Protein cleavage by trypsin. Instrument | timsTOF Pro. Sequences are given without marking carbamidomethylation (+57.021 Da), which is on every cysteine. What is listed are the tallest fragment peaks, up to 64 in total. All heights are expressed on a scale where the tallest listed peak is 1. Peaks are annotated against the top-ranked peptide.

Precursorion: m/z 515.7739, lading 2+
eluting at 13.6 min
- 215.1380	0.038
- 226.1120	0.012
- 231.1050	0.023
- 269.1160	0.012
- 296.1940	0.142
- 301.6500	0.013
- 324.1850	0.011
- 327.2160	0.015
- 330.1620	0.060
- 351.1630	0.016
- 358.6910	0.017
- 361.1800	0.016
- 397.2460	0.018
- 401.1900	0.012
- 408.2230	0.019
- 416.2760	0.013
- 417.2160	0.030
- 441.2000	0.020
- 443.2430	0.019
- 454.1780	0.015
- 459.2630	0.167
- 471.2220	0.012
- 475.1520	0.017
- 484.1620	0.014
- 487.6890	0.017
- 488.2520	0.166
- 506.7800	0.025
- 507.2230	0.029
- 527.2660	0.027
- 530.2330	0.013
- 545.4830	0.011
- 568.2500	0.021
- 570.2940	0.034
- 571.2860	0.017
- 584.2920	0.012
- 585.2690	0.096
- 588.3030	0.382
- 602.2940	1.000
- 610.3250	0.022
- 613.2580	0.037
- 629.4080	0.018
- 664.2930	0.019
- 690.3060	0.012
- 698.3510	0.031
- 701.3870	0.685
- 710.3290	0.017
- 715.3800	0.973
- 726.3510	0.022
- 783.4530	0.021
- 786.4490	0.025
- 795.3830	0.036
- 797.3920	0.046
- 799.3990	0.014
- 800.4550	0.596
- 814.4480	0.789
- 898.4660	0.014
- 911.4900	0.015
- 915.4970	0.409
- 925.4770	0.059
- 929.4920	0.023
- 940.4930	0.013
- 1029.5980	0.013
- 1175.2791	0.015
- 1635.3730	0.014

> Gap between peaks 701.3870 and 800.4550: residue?
The match is valine (V): gap 99.0680, residue mass 99.0684.

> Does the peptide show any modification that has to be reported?
No, nothing to report.

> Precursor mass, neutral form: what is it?
Neutral mass = 2 × (m/z − 1.00728) = 1029.533 Da.

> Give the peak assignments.
330.1620 b3, 443.2430 b4, 459.2630 y4, 570.2940 y5-H2O, 588.3030 y5, 701.3870 y6, 800.4550 y7, 911.4900 y8-H2O, 929.4920 y8

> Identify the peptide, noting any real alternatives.
1) TEVLEGQVR, probability 99%